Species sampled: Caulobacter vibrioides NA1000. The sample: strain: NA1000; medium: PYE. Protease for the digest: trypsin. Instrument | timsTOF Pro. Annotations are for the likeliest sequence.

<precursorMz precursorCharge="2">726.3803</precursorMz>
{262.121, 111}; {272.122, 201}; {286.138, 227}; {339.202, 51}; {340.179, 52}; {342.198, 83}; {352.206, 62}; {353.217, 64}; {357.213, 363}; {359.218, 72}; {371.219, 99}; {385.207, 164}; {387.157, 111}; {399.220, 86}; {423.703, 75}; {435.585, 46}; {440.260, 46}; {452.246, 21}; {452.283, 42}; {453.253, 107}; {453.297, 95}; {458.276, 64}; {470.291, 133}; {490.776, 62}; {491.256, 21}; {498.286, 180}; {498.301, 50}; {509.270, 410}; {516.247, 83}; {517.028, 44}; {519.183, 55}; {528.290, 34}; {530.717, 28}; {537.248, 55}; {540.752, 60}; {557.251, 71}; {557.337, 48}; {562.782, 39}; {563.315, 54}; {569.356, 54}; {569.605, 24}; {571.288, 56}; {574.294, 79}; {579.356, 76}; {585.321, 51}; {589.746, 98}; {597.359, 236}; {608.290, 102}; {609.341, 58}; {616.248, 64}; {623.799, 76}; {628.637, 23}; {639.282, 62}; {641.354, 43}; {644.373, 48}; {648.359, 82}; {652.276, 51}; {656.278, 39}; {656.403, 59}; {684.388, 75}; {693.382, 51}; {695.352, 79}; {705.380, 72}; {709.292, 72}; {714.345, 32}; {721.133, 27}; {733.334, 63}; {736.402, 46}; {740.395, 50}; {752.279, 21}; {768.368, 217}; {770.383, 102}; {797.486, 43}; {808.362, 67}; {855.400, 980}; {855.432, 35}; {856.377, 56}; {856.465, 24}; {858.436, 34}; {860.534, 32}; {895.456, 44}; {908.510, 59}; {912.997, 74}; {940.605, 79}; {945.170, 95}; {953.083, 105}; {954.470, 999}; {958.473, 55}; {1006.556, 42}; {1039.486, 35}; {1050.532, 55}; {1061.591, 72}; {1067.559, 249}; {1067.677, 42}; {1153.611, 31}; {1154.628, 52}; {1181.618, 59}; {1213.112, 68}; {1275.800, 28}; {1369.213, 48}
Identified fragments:
y4 452.25
y5 +G 509.27
y7 +C(cam)V 768.37
y8 +S 855.40
y9 +V 954.47
y10 +L 1067.56
b3 +VGD 272.12
b4 +L 385.21
b5 +L 498.29
b6 +V 597.36
b7 +S 684.39
y5-H2O 491.26
y10-NH3 1050.53
b6-H2O 579.36
a4 357.21
GDL internal 286.14
GDLL internal 399.22
First choice: VGDLLVSC(cam)VGTFGK 99%
Intensity explained: 48% | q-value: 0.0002 | From protein: Type I restriction-modification system specificity subunit (CCNA_00657, A0A0H3C7H7) | Position in protein: 307-320 | Protein's organism: Caulobacter vibrioides | Neutral mass: 1450.746 Da | Order not fixed by the main ion series: V1-D3, C8-V9, T11-K14